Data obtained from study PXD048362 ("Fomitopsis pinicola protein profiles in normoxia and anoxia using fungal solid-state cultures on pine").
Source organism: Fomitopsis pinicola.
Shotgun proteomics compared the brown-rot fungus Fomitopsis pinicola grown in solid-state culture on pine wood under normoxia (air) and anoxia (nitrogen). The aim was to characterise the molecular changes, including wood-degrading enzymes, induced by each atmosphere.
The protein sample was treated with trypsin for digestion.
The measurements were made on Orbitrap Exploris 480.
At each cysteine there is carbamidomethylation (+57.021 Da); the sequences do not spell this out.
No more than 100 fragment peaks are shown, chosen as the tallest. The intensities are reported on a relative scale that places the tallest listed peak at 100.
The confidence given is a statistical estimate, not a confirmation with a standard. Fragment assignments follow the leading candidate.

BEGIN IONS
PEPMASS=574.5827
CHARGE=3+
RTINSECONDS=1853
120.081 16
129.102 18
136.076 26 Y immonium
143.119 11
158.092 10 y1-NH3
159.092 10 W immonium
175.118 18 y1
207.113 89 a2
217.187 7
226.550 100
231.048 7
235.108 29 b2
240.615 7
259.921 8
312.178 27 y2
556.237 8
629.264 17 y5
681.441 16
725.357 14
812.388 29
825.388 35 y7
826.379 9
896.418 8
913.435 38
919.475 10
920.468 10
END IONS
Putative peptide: YASWCTQPVSDDHR - 90%
PTMs: only the fixed ones; Calculated mass: 1720.7264 Da; Source protein: Importin N-terminal domain-containing protein (FOMPIDRAFT_1023791, S8E6X2); Observed mass: 1720.726 Da; Order not shown by the fragments: Y1-A2, S3-Q7, P8-V9, S10-D12